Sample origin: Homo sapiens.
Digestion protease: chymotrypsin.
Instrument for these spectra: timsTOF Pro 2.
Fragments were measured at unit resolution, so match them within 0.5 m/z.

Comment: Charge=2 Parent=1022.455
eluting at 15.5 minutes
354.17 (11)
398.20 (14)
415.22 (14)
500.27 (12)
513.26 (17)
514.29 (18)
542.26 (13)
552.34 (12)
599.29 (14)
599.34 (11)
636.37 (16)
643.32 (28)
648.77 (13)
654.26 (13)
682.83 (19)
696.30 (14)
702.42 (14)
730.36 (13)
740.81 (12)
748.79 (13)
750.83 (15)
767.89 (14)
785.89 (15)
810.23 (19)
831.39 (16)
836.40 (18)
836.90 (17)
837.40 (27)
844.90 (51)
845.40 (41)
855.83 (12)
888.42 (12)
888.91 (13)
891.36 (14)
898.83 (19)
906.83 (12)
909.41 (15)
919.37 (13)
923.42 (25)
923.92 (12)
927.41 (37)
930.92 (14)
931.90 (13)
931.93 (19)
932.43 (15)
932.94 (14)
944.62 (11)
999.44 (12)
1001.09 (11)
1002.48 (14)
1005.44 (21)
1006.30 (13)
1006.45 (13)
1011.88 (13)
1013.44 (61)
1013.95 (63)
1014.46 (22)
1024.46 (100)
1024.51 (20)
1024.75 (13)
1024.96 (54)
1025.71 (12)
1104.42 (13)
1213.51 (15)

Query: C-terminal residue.
Residue: tyrosine (Y).

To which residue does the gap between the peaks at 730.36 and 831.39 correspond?
The distance between the peaks is 101.03, which fits the residue mass of threonine (T), 101.05.

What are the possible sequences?
NATGAVESTSQAGDRGSVSSY
Confidence in the match: good

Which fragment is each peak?
b_5-NH3 398.20 | b_5 415.22 | b_6 514.29 | y_5 542.26 | y_6 599.29 | b_7 643.32 | a_8 702.42 | b_8 730.36 | b_9 831.39 | b_18++ 844.90 | y_9-H2O 909.41 | y_9 927.41 | parent-H2O++ 1013.95 | y_12 1213.51

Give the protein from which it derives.
Protein kinase C and casein kinase substrate in neurons protein 1 (PACSIN1, Q9BY11), residues 330 to 350.